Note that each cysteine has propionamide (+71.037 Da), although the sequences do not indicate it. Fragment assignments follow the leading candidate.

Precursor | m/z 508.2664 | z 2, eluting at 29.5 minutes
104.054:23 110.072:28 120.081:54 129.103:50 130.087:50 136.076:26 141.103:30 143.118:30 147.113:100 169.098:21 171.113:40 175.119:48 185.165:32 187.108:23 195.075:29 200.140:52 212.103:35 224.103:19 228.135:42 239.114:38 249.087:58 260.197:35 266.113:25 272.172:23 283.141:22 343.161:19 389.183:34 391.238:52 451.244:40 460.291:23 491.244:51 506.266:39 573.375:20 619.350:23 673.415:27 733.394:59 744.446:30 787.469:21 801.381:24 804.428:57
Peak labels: 147.11: y1, 260.20: y2, 391.24: y3, 506.27: y4, 619.35: y5, 733.39: y6, 804.43: y7, 451.24: y8²⁺, 212.10: b2, 283.14: b3, 129.10: y1-H2O, 130.09: y1-NH3, 195.08: b2-NH3, 266.11: b3-NH3, 141.10: int PA-CO, 169.10: int PA, 200.14: int NL-CO, 228.14: int NL, 343.16: int NLD, 104.05: M immonium
Proposed sequence: NPANLDMLK (prob. 0.99)
Modified residues: none
Formula: C43H74N12O14S
Monoisotopic mass: 1014.5168 Da
Precursor mass error: +1.4 ppm
Share of listed intensity explained: 55%
Cleavages seen: 8 of 8
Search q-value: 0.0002
Stretches of unproven order: none

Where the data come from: Peptides were generated by digestion with trypsin. The instrument in this experiment was Q Exactive.